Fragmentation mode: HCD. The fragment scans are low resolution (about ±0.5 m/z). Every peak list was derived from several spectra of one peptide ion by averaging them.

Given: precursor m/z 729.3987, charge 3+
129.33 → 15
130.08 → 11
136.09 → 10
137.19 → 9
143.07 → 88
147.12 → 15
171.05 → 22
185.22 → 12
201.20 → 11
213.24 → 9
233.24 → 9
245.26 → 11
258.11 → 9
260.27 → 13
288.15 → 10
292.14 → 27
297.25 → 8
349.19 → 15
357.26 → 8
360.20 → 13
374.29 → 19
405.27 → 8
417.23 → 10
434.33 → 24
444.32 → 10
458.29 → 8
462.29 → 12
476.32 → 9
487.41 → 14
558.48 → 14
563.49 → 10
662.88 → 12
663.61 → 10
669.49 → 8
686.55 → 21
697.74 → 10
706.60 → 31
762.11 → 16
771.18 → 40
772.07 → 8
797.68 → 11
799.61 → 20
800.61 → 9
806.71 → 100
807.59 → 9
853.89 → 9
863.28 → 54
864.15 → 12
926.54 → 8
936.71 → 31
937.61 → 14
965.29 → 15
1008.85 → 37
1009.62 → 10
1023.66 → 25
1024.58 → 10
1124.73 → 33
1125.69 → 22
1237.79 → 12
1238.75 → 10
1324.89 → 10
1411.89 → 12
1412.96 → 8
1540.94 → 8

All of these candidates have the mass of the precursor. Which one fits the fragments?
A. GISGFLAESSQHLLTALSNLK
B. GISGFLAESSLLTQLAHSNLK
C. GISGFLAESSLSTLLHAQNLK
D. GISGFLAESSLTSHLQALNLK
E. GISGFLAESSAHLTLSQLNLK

D = GISGFLAESSLTSHLQALNLK.

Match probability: 99%
Assigned peaks:
y1 147.12
y2 260.27
y3 374.29
y4 487.41
y5 558.48
y6 686.55
y7 799.61
y9 1023.66
y10 1124.73
y11 1237.79
y12 1324.89
y12++ 662.88
y13 1411.89
y13++ 706.60
y14 1540.94
y14++ 771.18
y15++ 806.71
y16++ 863.28
y18++ 965.29
y19++ 1008.85
b2 171.05
b3 258.11
b5 462.29
y3-NH3 357.26
y6-NH3 669.49
y14-H2O++ 762.11
y15-H2O++ 797.68
b4-H2O 297.25
b5-H2O 444.32
a2 143.07
a5 434.33
y8 or y17++ 936.71
y7 13C 800.61
y9 13C 1024.58
y10 13C 1125.69
y11 13C 1238.75
y13 13C 1412.96